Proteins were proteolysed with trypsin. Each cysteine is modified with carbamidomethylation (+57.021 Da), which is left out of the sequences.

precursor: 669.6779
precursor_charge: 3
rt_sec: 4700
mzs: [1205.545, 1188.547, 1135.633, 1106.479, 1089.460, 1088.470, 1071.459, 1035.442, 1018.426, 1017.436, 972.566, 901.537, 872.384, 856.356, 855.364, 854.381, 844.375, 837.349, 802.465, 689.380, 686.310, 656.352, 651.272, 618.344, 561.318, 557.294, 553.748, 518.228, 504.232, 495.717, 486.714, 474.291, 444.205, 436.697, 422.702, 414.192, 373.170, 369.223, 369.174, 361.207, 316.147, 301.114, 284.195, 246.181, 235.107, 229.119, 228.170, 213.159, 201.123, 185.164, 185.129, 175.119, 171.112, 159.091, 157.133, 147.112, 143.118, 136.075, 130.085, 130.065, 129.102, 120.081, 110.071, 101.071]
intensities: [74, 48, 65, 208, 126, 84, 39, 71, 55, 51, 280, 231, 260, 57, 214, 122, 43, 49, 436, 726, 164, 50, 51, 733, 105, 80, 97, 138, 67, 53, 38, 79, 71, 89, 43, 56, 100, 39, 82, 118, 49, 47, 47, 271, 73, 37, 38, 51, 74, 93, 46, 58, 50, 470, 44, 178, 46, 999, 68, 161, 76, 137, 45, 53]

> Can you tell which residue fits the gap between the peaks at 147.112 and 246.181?
The peaks are 99.069 apart, matching valine (V) with residue mass 99.068.

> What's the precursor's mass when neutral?
That works out to 2006.012 Da: (m/z − 1.00728) × 3.

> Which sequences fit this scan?
QGDIGTNWYAVLAGSLDVK (prob. 0.99)

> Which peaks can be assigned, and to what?
101.071: a1, 129.102: y1-H2O, 130.085: y1-NH3, 136.075: imm(Y), 143.118: int. IG-CO, 147.112: y1, 157.133: int. LA-CO, 159.091: imm(W), 171.112: int. IG, 185.129: int. LA, 185.164: int. VL-CO, 201.123: int. SL, 213.159: int. VL, 228.170: y2-H2O, 229.119: int. DI, 235.107: int. YA, 246.181: y2, 284.195: int. AVL, 301.114: b3, 316.147: int. SLD, 361.207: y3, 373.170: int. GSLD, 414.192: b4, 474.291: y4, 561.318: y5, 618.344: y6, 686.310: b7, 689.380: y7, 802.465: y8, 854.381: b8-H2O, 855.364: b8-NH3, 856.356: b8-NH3 13C, 872.384: b8, 901.537: y9, 972.566: y10, 1017.436: b9-H2O, 1018.426: b9-NH3, 1035.442: b9, 1088.470: b10-H2O, 1089.460: b10-NH3, 1106.479: b10, 1135.633: y11, 1205.545: b11

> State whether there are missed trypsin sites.
None present.

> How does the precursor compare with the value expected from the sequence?
Computed m/z 669.6776, giving +0.5 ppm error.